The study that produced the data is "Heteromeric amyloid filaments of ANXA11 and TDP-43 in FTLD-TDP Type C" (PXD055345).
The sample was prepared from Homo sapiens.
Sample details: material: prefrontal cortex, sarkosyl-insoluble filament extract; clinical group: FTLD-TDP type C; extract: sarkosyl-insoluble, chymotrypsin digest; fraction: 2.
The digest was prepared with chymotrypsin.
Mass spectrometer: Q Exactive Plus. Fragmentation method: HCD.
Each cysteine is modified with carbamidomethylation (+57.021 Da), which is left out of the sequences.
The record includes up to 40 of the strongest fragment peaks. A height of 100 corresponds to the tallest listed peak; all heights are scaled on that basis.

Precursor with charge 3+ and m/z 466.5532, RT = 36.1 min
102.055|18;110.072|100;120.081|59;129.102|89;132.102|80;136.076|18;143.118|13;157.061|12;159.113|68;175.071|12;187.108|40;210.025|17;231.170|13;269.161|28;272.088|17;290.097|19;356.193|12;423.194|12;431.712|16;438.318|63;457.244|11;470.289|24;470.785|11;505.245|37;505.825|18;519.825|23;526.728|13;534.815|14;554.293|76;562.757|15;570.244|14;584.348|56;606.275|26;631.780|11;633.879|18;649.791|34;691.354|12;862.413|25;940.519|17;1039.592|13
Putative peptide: VSSDFGNHPTSHL [0.99]
Modified residues: none
Molecular formula: C60H88N18O21
Calculated monoisotopic mass: 1396.6371 Da
Precursor error: +0.4 ppm
Intensity explained: 61%
Species: Homo sapiens
Stretches of unproven order: G6-N7
Labelled peaks:
imm. H 110.07
imm. F 120.08
y1 132.10
int SS-H2O 157.06
a2 159.11
int SS 175.07
b2 187.11
y2 269.16
int SSD-H2O 272.09
int SSD 290.10
y3 356.19
y8-NH3^2 423.19
y8^2 431.71
y4 457.24
y9^2 505.25
y5 554.29
y10^2 562.76
y11^2 606.28
y12^2 649.79
y6 691.35
y8 862.41